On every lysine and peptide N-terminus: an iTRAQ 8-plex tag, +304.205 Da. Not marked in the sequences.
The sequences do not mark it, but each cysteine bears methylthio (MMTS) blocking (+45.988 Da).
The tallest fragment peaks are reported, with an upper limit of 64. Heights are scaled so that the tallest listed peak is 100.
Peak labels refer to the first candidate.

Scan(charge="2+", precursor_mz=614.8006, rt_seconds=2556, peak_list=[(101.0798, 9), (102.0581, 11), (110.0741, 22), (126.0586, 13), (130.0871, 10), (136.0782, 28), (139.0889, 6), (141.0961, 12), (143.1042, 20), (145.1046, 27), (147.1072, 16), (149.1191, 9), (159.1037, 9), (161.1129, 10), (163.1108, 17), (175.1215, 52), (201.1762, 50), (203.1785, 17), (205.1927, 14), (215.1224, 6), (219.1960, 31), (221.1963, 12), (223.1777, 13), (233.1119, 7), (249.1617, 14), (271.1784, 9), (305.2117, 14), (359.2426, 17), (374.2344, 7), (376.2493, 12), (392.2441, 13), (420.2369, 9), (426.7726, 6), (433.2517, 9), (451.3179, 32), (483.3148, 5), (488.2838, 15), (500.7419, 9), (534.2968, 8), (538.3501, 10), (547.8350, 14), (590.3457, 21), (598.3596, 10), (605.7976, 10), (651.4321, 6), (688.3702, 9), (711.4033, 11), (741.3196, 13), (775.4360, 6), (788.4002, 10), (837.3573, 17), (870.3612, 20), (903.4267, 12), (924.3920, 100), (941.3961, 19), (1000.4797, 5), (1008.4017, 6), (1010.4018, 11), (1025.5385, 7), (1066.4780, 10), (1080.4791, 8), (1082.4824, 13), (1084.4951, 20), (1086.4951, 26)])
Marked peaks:
| m/z | ion |
|---|---|
| 175.1215 | y1 |
| 271.1784 | y2-NH3 |
| 305.2117 | intact tag |
| 359.2426 | y3 |
| 392.2441 | b1 |
| 488.2838 | y4 |
| 605.7976 | p-H2O++ |
| 688.3702 | y6 |
| 741.3196 | b4 |
| 837.3573 | y7 |
| 870.3612 | b5 |
| 941.3961 | b6 |
Best match: SCAEEALR [confident, 99%]
Elemental formula: C42[13C]7H85N14[15N]O17S2
Matched intensity: 21%
Bond coverage: 6 of 7
Precursor neutral mass: 1227.587 Da
Order not shown by the fragments: A3-E4

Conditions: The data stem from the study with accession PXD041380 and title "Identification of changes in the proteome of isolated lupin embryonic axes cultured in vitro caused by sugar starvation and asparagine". Organisms in this study: Lupinus albus and Lupinus mutabilis. Sample details: material: embryonic axes; time: 96 h in vitro culture; medium: Heller medium. The digestion used trypsin. Instrument of acquisition: Q Exactive.